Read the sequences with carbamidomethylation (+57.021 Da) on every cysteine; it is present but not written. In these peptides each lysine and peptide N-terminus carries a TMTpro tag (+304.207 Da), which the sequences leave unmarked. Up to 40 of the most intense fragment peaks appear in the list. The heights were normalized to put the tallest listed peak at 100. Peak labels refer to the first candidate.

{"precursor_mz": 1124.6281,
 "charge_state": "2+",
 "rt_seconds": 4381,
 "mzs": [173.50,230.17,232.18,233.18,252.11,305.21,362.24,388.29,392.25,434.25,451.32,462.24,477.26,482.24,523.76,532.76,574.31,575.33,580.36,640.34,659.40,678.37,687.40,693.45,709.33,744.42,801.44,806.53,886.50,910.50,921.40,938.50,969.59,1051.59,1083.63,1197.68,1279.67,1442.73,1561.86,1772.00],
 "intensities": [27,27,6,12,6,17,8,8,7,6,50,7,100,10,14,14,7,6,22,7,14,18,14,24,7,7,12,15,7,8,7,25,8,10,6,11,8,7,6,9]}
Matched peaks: 451.32: y1 +K, 580.36: y2 +E, 693.45: y3 +L, 806.53: y4 +L, 969.59: y5 +Y, 1083.63: y6 +N, 1197.68: y7 +N, 1561.86: y11, 1772.00: y13 +PI, 886.50: y13^2, 362.24: b1 +G, 477.26: b2 +D, 574.31: b3 +P, 687.40: b4 +I, 744.42: b5 +G, 801.44: b6 +G, 938.50: b7 +H, 1051.59: b8 +I, 1279.67: b10 +NN, 640.34: b10^2, 1442.73: b11 +Y, 659.40: a4, 910.50: a7, 252.11: int GGH, 462.24: int PIGGH, 575.33: int PIGGHI, 305.21: cleaved tag
Interpretation: GDPIGGHINNYLLEK (very high, 99%)
Modifications: only the fixed ones | Molecular formula: C89[13C]14H164N22[15N]4O29 | Theoretical neutral mass: 2247.2509 Da | Precursor mass error: -4.1 ppm | Matched intensity: 72% | Bonds covered: 14 of 14 | Protein: Unconventional myosin-Id (Myo1d, Q63357) | Residues: 174-188 | Measured neutral mass: 2247.242 Da | Stretches of unproven order: none

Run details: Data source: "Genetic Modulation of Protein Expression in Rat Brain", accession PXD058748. The sample material stems from Rattus norvegicus. Cleavage enzyme: trypsin. Tandem mass spectra were obtained on Orbitrap Fusion by means of HCD fragmentation.